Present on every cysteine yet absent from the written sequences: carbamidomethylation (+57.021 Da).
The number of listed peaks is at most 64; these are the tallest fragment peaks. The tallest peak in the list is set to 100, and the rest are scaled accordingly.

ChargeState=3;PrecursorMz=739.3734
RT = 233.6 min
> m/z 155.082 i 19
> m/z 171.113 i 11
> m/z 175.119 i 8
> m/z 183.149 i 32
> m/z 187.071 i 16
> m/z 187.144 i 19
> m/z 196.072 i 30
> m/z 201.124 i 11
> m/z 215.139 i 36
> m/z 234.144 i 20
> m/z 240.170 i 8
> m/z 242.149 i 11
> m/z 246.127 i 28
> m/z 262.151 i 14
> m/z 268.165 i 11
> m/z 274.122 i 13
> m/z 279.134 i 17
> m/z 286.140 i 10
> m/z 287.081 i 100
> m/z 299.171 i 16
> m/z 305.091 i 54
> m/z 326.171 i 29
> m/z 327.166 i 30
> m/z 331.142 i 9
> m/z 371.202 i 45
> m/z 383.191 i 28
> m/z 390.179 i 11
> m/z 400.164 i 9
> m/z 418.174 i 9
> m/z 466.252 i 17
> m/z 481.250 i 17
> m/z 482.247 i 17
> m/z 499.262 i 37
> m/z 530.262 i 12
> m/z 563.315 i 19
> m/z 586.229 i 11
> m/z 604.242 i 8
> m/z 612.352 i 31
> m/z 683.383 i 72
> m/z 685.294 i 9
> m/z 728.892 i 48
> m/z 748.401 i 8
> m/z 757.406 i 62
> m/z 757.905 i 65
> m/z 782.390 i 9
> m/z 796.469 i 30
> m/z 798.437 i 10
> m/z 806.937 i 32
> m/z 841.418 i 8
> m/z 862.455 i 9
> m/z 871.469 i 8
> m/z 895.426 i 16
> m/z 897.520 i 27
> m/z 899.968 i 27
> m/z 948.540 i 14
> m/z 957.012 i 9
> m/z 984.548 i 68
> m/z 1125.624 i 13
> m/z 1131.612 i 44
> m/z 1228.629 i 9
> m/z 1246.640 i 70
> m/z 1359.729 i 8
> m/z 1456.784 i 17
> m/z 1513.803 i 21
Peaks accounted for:
* 234.144 = y(2) +SK
* 371.202 = y(3) +H
* 499.262 = y(4) +Q
* 612.352 = y(5) +I
* 683.383 = y(6) +A
* 796.469 = y(7) +I
* 897.520 = y(8) +T
* 984.548 = y(9) +S
* 1131.612 = y(10) +F
* 1246.640 = y(11) +D
* 1359.729 = y(12) +I
* 1456.784 = y(13) +P
* 728.892 = y(13)(2+)
* 1513.803 = y(14) +G
* 757.406 = y(14)(2+)
* 806.937 = y(15)(2+) +V
* 871.469 = y(16)(2+) +E
* 899.968 = y(17)(2+) +G
* 305.091 = b(3) +GSC
* 418.174 = b(4) +L
* 604.242 = b(6) +GE
* 481.250 = y(4)-18
* 1228.629 = y(11)-18
* 748.401 = y(14)-18(2+)
* 862.455 = y(16)-18(2+)
* 287.081 = b(3)-18
* 400.164 = b(4)-18
* 586.229 = b(6)-18
* 685.294 = b(7)-18
* 390.179 = a(4)
* 155.082 = internal GP
* 171.113 = internal LG
* 187.071 = internal GE
* 187.144 = internal TI-28
* 215.139 = internal TI
* 242.149 = internal IQ
* 246.127 = internal CL-28
* 268.165 = internal GPI
* 274.122 = internal CL
* 286.140 = internal GEV
* 326.171 = internal PID
* 331.142 = internal CLG
* 383.191 = internal EVGP
* 757.905 = y(14)(2+) iso1
Leading candidate: GSCLGEVGPIDFSTIAIQHSK
Chance of being right: 0.99
Close rivals: nothing close
Modified residues: only the fixed ones | Monoisotopic mass: 2215.0943 Da | Error: +1.8 ppm | Backbone bonds with an ion: 17 of 20 | Organism: Homo sapiens | Precursor neutral mass: 2215.098 Da | Order taken from the database: G1-C3, S20-K21

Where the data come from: The sample originates from Homo sapiens. Conditions of this sample: material: peripheral blood mononuclear cell nuclear extract; treatment: none (nuclear proteome); extract: nuclear extract, FASP digest; method: label-free, SAX fractionation; fraction: SAX pH 8. The method of fragmentation was HCD.